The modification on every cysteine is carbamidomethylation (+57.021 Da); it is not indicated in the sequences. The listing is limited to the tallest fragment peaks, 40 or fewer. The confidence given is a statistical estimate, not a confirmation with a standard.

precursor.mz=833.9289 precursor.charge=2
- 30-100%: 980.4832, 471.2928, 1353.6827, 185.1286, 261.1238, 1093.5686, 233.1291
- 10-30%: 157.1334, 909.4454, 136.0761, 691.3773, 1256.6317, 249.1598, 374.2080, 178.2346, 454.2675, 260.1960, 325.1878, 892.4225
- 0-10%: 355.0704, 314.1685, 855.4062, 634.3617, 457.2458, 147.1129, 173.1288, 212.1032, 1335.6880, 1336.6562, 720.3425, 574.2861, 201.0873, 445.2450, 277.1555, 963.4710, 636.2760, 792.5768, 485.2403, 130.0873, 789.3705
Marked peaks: 147.11 [y1], 260.20 [y2], 471.29 [y4], 634.36 [y5], 691.38 [y6], 909.45 [y7], 980.48 [y8], 1093.57 [y9], 1256.63 [y10], 1353.68 [y11], 185.13 [b2], 314.17 [b3], 574.29 [b5], 130.09 [y1-NH3], 454.27 [y4-NH3], 892.42 [y7-NH3], 1336.66 [y11-NH3], 157.13 [a2], 201.09 [AE internal], 212.10 [PN internal], 233.13 [PY-CO internal], 249.16 [YI-CO internal], 261.12 [PY internal], 277.16 [YI internal], 325.19 [PNL internal], 374.21 [PYI internal], 445.25 [PYIA internal], 136.08 [immonium Y]
Peptide: IAEPYIAW(diox)GYPNLK 0.90
Modified residues: dioxidation on W8
Calculated mass: 1665.8403 Da
Error: +1.8 ppm
Share of listed intensity explained: 91%
Order not shown by the fragments: I1-A2, P11-N12

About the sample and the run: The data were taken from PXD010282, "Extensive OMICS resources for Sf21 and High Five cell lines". Species listed for the study: Spodoptera frugiperda and Trichoplusia ni. The proteins had been digested by trypsin. The software merged each recognised isotope cluster into one peak at charge 1.